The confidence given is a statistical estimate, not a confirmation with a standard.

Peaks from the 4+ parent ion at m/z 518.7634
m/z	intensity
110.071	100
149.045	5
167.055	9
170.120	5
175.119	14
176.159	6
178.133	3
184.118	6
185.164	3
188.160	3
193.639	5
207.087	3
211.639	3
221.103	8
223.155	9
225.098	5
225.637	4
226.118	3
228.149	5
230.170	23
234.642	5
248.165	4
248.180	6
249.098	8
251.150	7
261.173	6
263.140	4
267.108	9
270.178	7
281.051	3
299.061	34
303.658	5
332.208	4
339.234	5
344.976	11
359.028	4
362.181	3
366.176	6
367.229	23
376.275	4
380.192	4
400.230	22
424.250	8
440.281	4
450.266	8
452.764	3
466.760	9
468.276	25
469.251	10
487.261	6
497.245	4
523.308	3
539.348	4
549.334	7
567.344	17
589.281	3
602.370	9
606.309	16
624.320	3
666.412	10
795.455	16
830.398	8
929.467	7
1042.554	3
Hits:
* [+229.1629]-HTVVEHLVSHHS[+79.9663]PQR [85%]
* [+229.1629]-HTVVEHLVS[+79.9663]HHSPQR [10%]
PTMs: a TMT 6/10/11-plex tag on the N-terminus and phosphorylation on S12 | Calculated mass: 2071.0316 Da | Precursor mass error: -3.4 ppm | Share of listed intensity explained: 69% | Backbone bonds with an ion: 8 of 14 | Protein: Zinc finger protein 362 (ZNF362, Q5T0B9) | Residues: 393-407 | Taxon: Homo sapiens | Residues whose order the peaks leave open: L7-S12, P13-Q14
Peak labels for the leading candidate:
- imm. H, 110.071
- b(2), 468.276
- intact tag, 230.170
- b(1), 367.229
- y(3), 400.230
- b(3), 567.344
- b(5), 795.455
- y(5)-H3PO4, 606.309
- y(1), 175.119
- y(4)-H3PO4, 469.251
- b(4), 666.412
- b(6)²⁺, 466.760
- int. EH, 267.108
- int. HL-CO, 223.155
- y(7)-H3PO4, 830.398
- b(2)-H2O, 450.266
- int. EH-H2O, 249.098
- y(8)-H3PO4, 929.467
- int. HL, 251.150
- b(3)-H2O, 549.334
- int. VEH, 366.176
- b(1)²⁺, 184.118
- y(5)-H3PO4²⁺, 303.658
- a(1), 339.234
- b(2)²⁺, 234.642
- int. SH, 225.098
- int. EHL, 380.192
- a(2), 440.281
- b(2)-H2O²⁺, 225.637
- a(3), 539.348
- int. PQ, 226.118
- y(9)-H3PO4, 1042.554
- int. EHL-H2O, 362.181
- int. SH-H2O, 207.087

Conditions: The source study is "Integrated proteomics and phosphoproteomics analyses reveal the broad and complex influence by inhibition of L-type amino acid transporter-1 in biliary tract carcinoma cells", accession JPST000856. Species of origin: Homo sapiens. Sample conditions: strain: KKU-213; material: biliary tract cancer cells; extract: IMAC phosphopeptide enrichment. Protease for the digest: trypsin. MS used: Q Exactive.